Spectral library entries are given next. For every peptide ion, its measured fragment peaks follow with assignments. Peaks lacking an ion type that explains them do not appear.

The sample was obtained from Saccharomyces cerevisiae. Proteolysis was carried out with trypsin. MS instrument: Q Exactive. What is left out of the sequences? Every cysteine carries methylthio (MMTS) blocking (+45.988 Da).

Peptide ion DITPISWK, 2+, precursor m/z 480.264
70.066 267 <imm. P>
74.061 54 <imm. T>
84.081 124 <imm. K-NH3>
86.097 581 <imm. L/I>
88.040 53 <a1>
129.102 290 <y1-H2O>
130.086 64 <y1-NH3>
147.112 146 <y1>
201.123 1000 <a2>
229.117 239 <b2>
298.178 46 <internal PIS>
315.683 99 <y5^2>
333.191 79 <y2>
420.223 198 <y3>
533.306 63 <y4>
630.359 294 <y5>
731.407 234 <y6>
Confidence: 99%

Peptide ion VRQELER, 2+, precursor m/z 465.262
72.081 674 <imm. V>
84.045 144 <imm. E-H2O>
86.097 301 <imm. L/I>
101.071 51 <imm. Q>
102.055 137 <imm. E>
112.087 209 <imm. R-NH3>
158.092 171 <y1-NH3>
175.119 1000 <y1>
239.150 312 <b2-NH3>
256.177 107 <b2>
287.134 54 <y2-NH3>
304.162 51 <y2>
407.213 61 <y6-NH3^2>
417.245 204 <y3>
456.747 223 <precursor-NH3^2>
485.282 57 <a4>
513.277 279 <b4>
546.286 142 <y4>
626.362 197 <b5>
657.322 95 <y5-NH3>
674.344 483 <y5>
727.410 155 <a6>
755.401 427 <b6>
813.419 153 <y6-NH3>
Confidence: 99%

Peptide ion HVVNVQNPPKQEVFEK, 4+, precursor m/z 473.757
147.112 503 <y1>
201.123 181 <internal EV-CO>
209.140 296 <a2>
229.118 113 <internal EV>
237.134 443 <b2>
258.144 189 <y2-H2O>
276.156 123 <y2>
318.192 175 <b3-H2O>
336.203 232 <b3>
423.222 178 <y3>
450.244 1000 <b4>
502.773 178 <y8^2>
521.315 143 <a5>
549.312 339 <b5>
551.300 425 <y9^2>
677.371 102 <b6>
1004.536 211 <y8>
Confidence: 99%